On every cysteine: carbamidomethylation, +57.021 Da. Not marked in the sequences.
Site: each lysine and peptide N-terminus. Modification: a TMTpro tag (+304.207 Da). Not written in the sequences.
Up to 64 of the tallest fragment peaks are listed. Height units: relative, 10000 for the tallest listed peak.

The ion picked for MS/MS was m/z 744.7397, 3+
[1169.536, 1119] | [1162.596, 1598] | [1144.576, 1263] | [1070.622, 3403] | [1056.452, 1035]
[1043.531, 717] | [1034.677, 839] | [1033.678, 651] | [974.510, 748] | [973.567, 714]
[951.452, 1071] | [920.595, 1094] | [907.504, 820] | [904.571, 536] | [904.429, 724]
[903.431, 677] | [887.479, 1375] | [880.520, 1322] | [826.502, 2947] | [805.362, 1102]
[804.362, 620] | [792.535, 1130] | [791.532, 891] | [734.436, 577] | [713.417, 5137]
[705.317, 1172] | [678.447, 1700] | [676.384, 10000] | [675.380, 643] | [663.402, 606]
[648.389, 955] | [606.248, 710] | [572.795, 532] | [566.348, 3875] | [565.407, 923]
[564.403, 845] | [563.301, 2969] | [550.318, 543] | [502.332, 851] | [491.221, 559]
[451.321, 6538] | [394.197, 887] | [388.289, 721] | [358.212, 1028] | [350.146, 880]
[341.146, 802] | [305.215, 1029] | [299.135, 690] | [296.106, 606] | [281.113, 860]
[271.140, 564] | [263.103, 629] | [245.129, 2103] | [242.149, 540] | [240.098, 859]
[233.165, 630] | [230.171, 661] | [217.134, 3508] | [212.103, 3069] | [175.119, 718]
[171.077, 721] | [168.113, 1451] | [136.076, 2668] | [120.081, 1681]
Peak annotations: 451.32 y1, 566.35 y2, 713.42 y3, 826.50 y4, 973.57 y5, 1070.62 y6, 563.30 b2, 676.38 b3, 887.48 b5, 974.51 b6, 1162.60 b8, 1043.53 b7-18, 1144.58 b8-18, 648.39 a3, 212.10 internal-PN, 217.13 internal-PF-28, 245.13 internal-PF, 263.10 internal-FD, 299.14 internal-PNS, 358.21 internal-PFL, 120.08 F immonium, 305.22 intact tag
Peptide call: EELPNSSTPFLFDK (99%)
Mass error: +0.1 ppm; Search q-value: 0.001; Protein: Neurobeachin (Nbea, Q9EPN1); Protein positions: 1127-1140; Organism: Mus musculus; Precursor neutral mass: 2231.197 Da; Order not fixed by the main ion series: E1-E2, P4-N5, S7-T8

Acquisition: Organism of origin: Mus musculus. Recorded for this sample: extract: streptavidin-enriched biotinylated proteins; fraction: fraction 6. Digested with trypsin. Fragmentation was done with HCD.